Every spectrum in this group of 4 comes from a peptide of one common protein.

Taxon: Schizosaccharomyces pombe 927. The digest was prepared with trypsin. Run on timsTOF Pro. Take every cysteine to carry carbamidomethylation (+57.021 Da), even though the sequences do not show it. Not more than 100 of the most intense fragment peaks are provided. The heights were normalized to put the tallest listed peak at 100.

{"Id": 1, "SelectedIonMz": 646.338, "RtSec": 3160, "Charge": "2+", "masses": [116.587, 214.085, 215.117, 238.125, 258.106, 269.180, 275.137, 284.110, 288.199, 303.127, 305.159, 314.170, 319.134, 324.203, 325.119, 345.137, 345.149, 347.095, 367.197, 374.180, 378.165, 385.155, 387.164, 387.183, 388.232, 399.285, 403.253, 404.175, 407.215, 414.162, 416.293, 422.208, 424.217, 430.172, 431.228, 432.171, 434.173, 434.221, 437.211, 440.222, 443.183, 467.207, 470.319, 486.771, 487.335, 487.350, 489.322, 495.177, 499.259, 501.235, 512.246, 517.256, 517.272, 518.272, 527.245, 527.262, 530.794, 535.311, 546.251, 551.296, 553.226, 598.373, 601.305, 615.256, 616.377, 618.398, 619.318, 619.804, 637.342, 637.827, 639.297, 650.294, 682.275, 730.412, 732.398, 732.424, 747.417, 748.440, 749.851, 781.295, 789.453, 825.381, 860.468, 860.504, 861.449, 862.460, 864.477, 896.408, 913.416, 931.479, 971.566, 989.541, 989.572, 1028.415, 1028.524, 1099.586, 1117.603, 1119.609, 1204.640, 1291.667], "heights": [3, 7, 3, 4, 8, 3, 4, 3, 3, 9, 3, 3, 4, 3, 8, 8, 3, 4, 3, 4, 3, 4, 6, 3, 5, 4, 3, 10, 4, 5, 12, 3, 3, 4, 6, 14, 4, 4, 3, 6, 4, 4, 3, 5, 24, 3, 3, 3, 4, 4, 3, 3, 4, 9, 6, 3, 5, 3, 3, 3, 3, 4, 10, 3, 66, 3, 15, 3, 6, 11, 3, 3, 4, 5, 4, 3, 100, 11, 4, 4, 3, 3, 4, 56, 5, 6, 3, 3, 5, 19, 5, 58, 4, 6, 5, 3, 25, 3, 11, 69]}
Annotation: 416.293 is y3+; 487.335 is y4+; 616.377 is y5+; 747.417 is y6+; 860.504 is y7+; 989.541 is y8+; 530.794 is y9++; 1117.603 is y10+; 1204.640 is y11+; 303.127 is b4+; 432.171 is b5+; 598.373 is y5-H2O+; 1099.586 is y10-H2O+; 214.085 is b3-H2O+; 414.162 is b5-H2O+; 527.245 is b6-H2O+; 275.137 is a4+; 404.175 is a5+; 637.827 is precursor-NH3++; 1291.667 is precursor+; 258.106 is int(GAE); 314.170 is int(AEI); 345.137 is int(SGAE)
ID: SSGAEIMEAIRK
Match probability: 99%
Alternatives: -

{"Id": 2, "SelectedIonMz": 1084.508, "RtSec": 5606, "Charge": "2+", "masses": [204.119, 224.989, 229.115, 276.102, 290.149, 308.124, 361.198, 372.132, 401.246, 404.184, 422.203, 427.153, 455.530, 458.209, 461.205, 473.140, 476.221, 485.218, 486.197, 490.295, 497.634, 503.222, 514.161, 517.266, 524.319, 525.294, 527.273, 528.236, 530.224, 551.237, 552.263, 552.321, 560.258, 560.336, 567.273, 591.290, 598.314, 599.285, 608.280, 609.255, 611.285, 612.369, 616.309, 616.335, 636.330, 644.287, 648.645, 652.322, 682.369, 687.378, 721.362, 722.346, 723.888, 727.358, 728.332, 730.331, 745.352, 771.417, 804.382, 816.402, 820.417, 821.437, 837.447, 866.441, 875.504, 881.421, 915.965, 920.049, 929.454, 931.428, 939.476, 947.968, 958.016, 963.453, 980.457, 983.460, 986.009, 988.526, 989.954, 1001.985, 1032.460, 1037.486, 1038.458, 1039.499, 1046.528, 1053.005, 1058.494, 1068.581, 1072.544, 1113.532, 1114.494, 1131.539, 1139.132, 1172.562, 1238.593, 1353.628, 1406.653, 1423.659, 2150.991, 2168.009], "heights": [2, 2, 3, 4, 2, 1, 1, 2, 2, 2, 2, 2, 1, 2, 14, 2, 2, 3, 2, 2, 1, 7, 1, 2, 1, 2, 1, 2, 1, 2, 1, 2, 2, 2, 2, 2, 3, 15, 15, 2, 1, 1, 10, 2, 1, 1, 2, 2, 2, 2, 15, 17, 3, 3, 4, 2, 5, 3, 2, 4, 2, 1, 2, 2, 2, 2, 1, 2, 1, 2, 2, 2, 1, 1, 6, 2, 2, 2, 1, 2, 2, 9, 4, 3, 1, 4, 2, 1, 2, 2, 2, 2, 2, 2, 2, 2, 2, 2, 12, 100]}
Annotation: 290.149 is y2+; 404.184 is y3+; 461.205 is y4+; 608.280 is y5+; 721.362 is y6+; 820.417 is y7+; 980.457 is y8+; 1037.486 is y9+; 1423.659 is y13+; 276.102 is b3+; 503.222 is b5+; 616.309 is b6+; 745.352 is b7+; 816.402 is b8+; 931.428 is b9+; 1032.460 is b10+; 1131.539 is b11+; 963.453 is y8-NH3+; 560.258 is y10-NH3++; 1406.653 is y13-NH3+; 881.421 is y16-H2O++; 485.218 is b5-H2O+; 486.197 is b5-NH3+; 599.285 is b6-NH3+; 727.358 is b7-H2O+; 728.332 is b7-NH3+; 1113.532 is b11-H2O+; 1114.494 is b11-NH3+; 2168.009 is precursor+
ID: GM[Oxidation]ALNLEADTVGCVLFGNDR
Match probability: 99%
Alternatives: -

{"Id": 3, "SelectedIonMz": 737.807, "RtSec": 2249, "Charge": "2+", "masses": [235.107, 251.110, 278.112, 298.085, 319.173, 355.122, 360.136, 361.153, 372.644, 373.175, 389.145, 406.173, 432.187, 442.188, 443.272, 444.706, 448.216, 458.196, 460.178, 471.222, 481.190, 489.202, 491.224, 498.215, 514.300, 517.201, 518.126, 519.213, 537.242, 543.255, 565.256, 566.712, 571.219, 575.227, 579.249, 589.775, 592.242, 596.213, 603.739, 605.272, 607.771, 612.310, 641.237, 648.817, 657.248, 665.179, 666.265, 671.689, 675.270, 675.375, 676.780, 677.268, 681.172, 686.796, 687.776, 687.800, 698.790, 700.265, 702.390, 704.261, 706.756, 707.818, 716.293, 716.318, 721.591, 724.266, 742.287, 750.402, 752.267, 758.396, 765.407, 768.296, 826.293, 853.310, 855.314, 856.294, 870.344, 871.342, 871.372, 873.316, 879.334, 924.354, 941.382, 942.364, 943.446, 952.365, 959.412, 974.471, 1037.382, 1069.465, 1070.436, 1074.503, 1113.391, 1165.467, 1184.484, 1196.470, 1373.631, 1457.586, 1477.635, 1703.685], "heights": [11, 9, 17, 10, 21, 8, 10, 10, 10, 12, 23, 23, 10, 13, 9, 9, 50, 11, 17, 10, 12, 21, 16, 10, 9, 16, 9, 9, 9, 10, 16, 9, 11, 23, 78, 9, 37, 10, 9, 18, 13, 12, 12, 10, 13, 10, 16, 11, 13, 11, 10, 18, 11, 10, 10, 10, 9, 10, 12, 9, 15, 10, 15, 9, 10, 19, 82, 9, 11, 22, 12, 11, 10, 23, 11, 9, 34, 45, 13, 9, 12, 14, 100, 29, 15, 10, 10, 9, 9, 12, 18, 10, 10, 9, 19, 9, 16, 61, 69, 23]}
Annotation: 319.173 is y3+; 448.216 is y4+; 742.287 is y6+; 870.344 is y7+; 941.382 is y8+; 592.242 is y10++; 406.173 is b4+; 605.272 is b6+; 924.354 is y8-NH3+; 1165.467 is y10-H2O+; 389.145 is b4-NH3+; 517.201 is b5-NH3+
ID: GAYNQAQM[Oxidation]M[Oxidation]ESGR
Match probability: 99%
Alternatives: -

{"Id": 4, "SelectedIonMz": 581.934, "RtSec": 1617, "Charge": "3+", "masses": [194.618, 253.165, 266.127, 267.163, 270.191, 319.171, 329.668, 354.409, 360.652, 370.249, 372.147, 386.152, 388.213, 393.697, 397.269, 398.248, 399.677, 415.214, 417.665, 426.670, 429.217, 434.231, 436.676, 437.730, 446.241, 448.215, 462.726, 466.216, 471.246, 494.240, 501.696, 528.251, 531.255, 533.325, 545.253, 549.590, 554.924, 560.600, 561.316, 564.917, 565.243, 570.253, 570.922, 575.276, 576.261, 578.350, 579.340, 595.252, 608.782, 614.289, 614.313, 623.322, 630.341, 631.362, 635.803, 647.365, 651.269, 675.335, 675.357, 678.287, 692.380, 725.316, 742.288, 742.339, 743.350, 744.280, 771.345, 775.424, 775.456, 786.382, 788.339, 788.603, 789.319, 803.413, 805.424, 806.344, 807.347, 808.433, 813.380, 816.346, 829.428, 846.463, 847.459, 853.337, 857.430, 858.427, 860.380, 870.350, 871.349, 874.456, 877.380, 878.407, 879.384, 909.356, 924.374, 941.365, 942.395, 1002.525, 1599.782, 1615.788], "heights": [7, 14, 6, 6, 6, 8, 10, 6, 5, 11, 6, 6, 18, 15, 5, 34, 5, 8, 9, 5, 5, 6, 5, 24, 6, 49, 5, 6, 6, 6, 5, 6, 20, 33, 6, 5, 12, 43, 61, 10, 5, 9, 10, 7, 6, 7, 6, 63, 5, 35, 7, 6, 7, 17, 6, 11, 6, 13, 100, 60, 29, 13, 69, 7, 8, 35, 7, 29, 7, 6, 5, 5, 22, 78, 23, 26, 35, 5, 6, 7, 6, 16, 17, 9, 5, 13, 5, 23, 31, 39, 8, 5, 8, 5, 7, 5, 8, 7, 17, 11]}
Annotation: 319.171 is y3+; 448.215 is y4+; 595.252 is y5+; 742.288 is y6+; 870.350 is y7+; 941.365 is y8+; 270.191 is b2+; 398.248 is b4+; 561.316 is b5+; 675.357 is b6+; 803.413 is b7+; 874.456 is b8+; 437.730 is b8++; 1002.525 is b9+; 575.276 is b10++; 531.255 is y5-CH4SO+; 678.287 is y6-CH4SO+; 806.344 is y7-CH4SO+; 426.670 is y7-H2O++; 877.380 is y8-CH4SO+; 807.347 is y14-NH3++; 253.165 is b2-NH3+; 329.668 is b6-NH3++; 786.382 is b7-NH3+; 393.697 is b7-NH3++; 857.430 is b8-NH3+; 429.217 is b8-NH3++; 647.365 is a6+; 775.424 is a7+; 846.463 is a8+; 560.600 is precursor-CH4SO+++; 576.261 is precursor-NH3+++; 847.459 is a8+ iso1
ID: IRGAYNQAQM[Oxidation]M[Oxidation]ESGR
Match probability: 99%
Alternatives: -

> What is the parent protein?
ATP synthase subunit alpha, mitochondrial (atp1, P24487).

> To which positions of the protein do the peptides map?
IRGAYNQAQMMESGR (44-58), GAYNQAQMMESGR (46-58), GMALNLEADTVGCVLFGNDR (89-108), SSGAEIMEAIRK (502-513).

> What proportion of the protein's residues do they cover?
Together they cover 47 out of 536 residues (9%).